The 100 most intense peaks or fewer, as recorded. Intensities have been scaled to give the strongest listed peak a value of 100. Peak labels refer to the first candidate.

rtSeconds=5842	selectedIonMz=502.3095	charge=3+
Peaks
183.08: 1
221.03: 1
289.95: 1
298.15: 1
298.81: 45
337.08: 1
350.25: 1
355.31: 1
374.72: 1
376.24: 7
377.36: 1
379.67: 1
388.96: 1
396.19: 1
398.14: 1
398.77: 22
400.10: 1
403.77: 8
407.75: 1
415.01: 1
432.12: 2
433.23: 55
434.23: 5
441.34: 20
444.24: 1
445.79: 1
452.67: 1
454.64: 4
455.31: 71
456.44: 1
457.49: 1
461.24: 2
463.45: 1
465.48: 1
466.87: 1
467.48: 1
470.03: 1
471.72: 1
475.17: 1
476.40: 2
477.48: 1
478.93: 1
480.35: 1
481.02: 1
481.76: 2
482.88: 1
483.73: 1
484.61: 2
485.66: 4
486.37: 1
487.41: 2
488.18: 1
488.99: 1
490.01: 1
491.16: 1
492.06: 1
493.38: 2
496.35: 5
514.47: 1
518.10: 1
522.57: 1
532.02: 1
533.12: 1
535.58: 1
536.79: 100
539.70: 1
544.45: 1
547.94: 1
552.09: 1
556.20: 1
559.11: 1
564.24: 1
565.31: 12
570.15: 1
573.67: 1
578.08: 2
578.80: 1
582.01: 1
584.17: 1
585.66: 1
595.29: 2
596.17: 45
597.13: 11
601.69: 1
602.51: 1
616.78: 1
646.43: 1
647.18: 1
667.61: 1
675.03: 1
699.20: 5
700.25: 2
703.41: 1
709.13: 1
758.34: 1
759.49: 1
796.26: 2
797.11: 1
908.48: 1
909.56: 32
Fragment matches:
y1+	376.24
y2+	433.23
y3+	596.17
y3++	298.81
y5++	403.77
b4+	699.20
b5+	796.26
b5++	398.77
b6+	909.56
b6++	455.31
b7++	536.79
b8++	565.31
prec-H2O+++	496.35
y1+ M+1	377.36
y2+ M+1	434.23
y3+ M+1	597.13
b4+ M+1	700.25
b5+ M+1	797.11
Candidates, best first:
  [TMT6plex]-ILQDPIYGK[TMT6plex], secure, 99%
PTMs: a TMT 6/10/11-plex tag on the N-terminus and a TMT 6/10/11-plex tag on K9
Molecular formula: C65[13C]8H119N13[15N]2O18
Precursor mass error: +0.0 ppm
Intensity explained: 82%
Protein's organism: Mus musculus
Measured neutral mass: 1503.907 Da
Residues the ladder does not order: I1-D4

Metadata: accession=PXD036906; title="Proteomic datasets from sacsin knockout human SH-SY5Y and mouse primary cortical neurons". Sample origin: Mus musculus. Protease for the digest: trypsin. Fragmentation = CID. Expect fragment mass errors of up to 0.5 m/z.